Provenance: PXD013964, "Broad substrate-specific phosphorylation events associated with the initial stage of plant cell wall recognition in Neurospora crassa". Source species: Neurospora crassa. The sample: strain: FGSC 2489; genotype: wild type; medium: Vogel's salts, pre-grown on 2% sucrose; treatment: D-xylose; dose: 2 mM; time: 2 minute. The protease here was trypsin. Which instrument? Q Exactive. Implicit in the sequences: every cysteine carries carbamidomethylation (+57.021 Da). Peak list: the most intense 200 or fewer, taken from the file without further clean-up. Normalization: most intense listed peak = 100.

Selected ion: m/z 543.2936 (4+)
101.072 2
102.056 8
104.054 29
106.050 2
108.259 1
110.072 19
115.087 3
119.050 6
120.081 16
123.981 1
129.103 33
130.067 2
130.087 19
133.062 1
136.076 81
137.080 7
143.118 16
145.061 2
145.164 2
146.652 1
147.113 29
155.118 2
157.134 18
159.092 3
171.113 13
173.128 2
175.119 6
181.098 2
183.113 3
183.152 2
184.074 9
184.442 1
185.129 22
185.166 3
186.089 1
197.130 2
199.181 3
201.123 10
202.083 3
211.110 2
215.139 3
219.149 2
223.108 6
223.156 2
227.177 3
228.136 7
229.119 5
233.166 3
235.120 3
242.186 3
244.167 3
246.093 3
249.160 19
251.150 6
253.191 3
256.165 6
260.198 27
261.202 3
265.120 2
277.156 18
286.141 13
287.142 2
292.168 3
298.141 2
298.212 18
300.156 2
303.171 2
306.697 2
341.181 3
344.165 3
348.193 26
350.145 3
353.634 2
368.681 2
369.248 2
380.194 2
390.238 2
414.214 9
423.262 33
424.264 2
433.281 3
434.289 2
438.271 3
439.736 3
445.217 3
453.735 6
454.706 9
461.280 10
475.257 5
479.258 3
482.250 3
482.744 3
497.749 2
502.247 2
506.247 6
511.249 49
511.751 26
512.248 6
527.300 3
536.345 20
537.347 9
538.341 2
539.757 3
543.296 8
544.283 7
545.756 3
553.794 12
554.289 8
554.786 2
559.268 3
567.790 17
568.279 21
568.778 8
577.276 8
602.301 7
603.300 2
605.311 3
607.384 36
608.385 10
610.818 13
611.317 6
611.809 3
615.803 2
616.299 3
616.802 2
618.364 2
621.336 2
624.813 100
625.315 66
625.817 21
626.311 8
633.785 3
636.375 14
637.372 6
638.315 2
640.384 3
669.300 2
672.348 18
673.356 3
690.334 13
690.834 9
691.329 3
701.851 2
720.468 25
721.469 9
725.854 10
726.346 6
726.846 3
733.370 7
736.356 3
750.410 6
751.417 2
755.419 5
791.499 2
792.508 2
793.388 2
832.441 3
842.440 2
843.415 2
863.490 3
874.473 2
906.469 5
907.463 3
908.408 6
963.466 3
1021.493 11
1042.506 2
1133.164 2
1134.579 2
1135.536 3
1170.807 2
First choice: LGDMVRPHDINMALAIYLK
Confidence in the match: 99%
Calculated mass: 2169.1439 Da
Share of listed intensity explained: 71%
Organism: Neurospora crassa
Interpreted peaks: 147.113: y1+, 260.198: y2+, 423.262: y3+, 536.345: y4+, 607.384: y5+, 720.468: y6+, 791.499: y7+, 171.113: b2+, 286.141: b3+, 672.348: b6+, 906.469: b8+, 453.735: b8++, 1021.493: b9+, 511.249: b9++, 1134.579: b10+, 567.790: b10++, 624.813: b11++, 690.334: b12++, 725.854: b13++, 129.103: y1-H2O+, 130.087: y1-NH3+, 242.186: y2-H2O+, 502.247: b9-H2O++, 615.803: b11-H2O++, 616.299: b11-NH3++, 143.118: a2+, 543.296: parent++++, 157.134: AL-CO internal, 185.129: AL internal, 201.123: DI-CO internal, 228.136: IN internal, 229.119: DI internal, 235.120: PH internal, 246.093: NM internal, 249.160: IY-CO internal, 256.165: ALA internal, 277.156: IY internal, 298.212: LAI internal, 348.193: AIY internal, 350.145: PHD internal, 369.248: ALAI internal, 390.238: IYL internal, 461.280: LAIY internal, 506.247: RPHD internal, 577.276: PHDIN internal, 104.054: immonium M, 110.072: immonium H, 136.076: immonium Y, 137.080: immonium Y isotope, 261.202: y2+ isotope, 287.142: b3+ isotope, 424.264: y3+ isotope, 511.751: b9++ isotope, 512.248: b9++ 2nd isotope, 537.347: y4+ isotope, 608.385: y5+ isotope, 616.802: b11-NH3++ isotope, 625.315: b11++ isotope, 625.817: b11++ 2nd isotope, 673.356: b6+ isotope, 690.834: b12++ isotope, 721.469: y6+ isotope